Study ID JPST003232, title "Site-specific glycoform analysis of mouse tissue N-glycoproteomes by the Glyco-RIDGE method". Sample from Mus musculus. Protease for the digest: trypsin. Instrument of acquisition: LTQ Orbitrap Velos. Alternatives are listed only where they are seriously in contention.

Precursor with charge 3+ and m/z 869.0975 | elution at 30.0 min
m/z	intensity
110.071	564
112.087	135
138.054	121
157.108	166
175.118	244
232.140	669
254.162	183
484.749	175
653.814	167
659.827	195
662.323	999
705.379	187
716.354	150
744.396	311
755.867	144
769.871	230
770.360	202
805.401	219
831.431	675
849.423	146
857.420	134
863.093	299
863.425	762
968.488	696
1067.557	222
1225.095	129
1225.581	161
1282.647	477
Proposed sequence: RPRQPSPSQSSDSQVHSGVQVEGR
Estimated confidence: 0.90
Mods: none | Explained intensity: 83% | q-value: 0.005 | Termini: one end was not made by the enzyme
Assignments: 662.323 (b12^2), 863.425 (prec-17^3), 968.488 (y9), 831.431 (y8), 232.140 (y2), 110.071 (immonium H), 1282.647 (y12), 744.396 (y7), 863.093 (prec-18^3), 175.118 (y1), 769.871 (b14^2), 1067.557 (y10), 705.379 (b6-17), 254.162 (b2), 484.749 (y9^2), 653.814 (b12-17^2), 157.108 (y1-18), 112.087 (immonium R-17), 1225.095 (y23^2)